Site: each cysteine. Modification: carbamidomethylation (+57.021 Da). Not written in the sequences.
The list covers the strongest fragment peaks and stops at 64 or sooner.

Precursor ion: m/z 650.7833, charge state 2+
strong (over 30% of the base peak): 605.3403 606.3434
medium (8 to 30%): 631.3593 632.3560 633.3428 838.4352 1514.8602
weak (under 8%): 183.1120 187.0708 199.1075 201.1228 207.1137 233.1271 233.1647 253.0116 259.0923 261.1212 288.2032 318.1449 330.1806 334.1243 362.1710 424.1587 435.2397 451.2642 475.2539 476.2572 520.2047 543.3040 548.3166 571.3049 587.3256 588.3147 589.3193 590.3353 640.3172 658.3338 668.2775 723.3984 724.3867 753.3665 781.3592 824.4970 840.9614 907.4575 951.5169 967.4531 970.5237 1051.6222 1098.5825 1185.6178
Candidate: [Carbamyl]-GHDAPFIWGEE (0.30) or something unlisted (0.70)
Measured neutral mass: 1299.552 Da
Annotated peaks:
y2-18: 259.0923
y3: 334.1243
b4: 424.1587
y4: 520.2047
b6: 668.2775
a7: 753.3665
b7: 781.3592
b8: 967.4531

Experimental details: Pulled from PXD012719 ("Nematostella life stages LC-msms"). Derived from Nematostella vectensis. Enzyme: trypsin. These spectra were measured on Q Exactive. Processing: isotope clusters collapsed and converted to charge 1; other peaks left as measured.